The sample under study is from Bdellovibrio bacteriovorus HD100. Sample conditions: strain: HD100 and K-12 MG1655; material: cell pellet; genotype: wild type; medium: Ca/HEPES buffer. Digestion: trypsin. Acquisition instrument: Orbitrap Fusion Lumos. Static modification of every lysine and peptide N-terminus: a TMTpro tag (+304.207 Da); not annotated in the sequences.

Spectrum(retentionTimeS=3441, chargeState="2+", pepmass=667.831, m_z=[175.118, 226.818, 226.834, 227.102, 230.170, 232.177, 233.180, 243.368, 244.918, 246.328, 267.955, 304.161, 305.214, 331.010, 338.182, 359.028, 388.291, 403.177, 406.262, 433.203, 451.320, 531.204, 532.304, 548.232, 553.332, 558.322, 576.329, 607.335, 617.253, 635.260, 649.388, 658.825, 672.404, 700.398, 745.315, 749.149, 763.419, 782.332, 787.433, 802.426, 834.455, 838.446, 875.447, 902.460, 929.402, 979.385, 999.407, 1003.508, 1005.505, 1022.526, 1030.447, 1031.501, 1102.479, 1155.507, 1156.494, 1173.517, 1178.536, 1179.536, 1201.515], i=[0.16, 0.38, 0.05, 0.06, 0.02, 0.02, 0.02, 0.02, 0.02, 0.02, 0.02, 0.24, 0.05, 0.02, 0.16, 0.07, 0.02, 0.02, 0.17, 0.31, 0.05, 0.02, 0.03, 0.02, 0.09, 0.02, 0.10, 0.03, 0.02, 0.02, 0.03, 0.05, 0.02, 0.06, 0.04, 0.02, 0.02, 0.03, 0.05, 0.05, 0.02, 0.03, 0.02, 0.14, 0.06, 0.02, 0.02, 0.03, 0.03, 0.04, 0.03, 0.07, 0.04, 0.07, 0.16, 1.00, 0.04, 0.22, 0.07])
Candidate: TFFSDEER
Estimated confidence: confident
PTMs: only the fixed ones
Chemical formula: C53[13C]7H88N12[15N]2O20
Monoisotopic mass: 1333.6475 Da
Intensity explained: 34%
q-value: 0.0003
Protein match: Uncharacterized protein (Bd3588, Q6MHF9)
Residues: 160-167
Protein's organism: Bdellovibrio bacteriovorus
Neutral mass: 1333.647 Da
Order taken from the database: none
Peak identities: 175.118 [y1], 304.161 [y2], 433.203 [y3], 548.232 [y4], 635.260 [y5], 782.332 [y6], 929.402 [y7], 406.262 [b1], 553.332 [b2], 700.398 [b3], 787.433 [b4], 902.460 [b5], 1031.501 [b6], 531.204 [y4-NH3], 617.253 [y5-H2O], 672.404 [a3], 1003.508 [a6], 658.825 [precursor-H2O++], 305.214 [cleaved tag]